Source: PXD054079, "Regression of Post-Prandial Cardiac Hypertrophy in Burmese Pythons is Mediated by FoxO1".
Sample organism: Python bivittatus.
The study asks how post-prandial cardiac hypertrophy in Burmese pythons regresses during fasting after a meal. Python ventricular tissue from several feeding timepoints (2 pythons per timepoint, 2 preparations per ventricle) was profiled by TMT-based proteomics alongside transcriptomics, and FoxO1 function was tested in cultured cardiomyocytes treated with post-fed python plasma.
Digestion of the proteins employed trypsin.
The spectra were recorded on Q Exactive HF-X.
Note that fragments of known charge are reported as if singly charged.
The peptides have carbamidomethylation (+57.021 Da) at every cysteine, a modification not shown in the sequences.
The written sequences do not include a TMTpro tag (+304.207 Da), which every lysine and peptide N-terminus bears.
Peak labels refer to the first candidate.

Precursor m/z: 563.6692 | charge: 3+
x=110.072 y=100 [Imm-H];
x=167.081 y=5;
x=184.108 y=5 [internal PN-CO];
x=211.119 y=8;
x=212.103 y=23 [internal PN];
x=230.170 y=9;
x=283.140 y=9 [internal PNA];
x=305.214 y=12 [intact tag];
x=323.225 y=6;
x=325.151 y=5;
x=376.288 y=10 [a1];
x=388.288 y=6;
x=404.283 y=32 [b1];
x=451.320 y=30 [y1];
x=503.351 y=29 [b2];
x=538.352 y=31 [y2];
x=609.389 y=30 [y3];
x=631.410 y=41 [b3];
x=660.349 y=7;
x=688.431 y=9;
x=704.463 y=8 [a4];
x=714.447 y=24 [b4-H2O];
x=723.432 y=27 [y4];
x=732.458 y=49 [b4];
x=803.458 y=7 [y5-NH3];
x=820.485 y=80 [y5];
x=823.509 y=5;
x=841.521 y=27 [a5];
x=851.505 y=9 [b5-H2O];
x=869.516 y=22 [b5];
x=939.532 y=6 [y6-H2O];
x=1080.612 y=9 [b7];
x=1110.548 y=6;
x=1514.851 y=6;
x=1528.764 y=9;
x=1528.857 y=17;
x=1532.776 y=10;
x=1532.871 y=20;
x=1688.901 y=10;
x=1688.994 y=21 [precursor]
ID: VVQTHPNASK, 0.99
PTMs: only the fixed ones; Matched intensity: 82%; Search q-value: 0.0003; Order not fixed by the main ion series: none